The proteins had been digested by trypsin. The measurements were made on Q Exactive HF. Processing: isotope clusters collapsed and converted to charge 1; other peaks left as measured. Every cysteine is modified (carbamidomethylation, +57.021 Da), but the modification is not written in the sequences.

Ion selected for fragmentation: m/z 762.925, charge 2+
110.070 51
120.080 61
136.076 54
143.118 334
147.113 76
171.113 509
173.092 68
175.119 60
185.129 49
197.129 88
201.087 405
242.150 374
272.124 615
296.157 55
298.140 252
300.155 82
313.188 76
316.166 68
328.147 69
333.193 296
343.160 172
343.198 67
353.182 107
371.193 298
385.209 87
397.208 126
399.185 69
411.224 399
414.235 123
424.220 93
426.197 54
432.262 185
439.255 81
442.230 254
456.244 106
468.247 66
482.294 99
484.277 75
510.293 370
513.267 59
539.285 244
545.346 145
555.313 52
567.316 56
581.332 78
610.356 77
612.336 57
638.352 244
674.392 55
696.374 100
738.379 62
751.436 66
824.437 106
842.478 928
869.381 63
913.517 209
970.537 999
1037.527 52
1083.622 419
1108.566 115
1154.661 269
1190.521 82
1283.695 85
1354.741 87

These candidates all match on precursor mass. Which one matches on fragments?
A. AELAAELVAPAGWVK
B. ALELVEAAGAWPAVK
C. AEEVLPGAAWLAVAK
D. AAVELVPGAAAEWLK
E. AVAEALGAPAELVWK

Answer: E (AVAEALGAPAELVWK). Ion matches (b and y): 6 for A, 2 for B, 2 for C, 6 for D and 18 for E.

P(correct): 99%
Ions assigned:
- y(9), 970.537
- y(7), 842.478
- internal AEA, 272.124
- b(2), 171.113
- y(10), 1083.622
- internal AE, 201.087
- internal PAEL, 411.224
- b(3), 242.150
- internal PAELV, 510.293
- a(2), 143.118
- b(4), 371.193
- y(2), 333.193
- y(11), 1154.661
- b(5), 442.230
- internal PAE, 298.140
- y(8), 913.517
- y(3), 432.262
- y(4), 545.346
- a(5), 414.235
- b(4)-H2O, 353.182
- internal PAELVW, 696.374
- b(5)-H2O, 424.220
- internal AEAL, 385.209
- y(13), 1354.741
- y(12), 1283.695
- internal VAE, 300.155
- internal ALGA, 313.188
- y(1), 147.113
- y(2)-NH3, 316.166
- internal AE-CO, 173.092
- a(4), 343.198
- b(7), 612.336
- y(5), 674.392
- b(6), 555.313
- internal AL, 185.129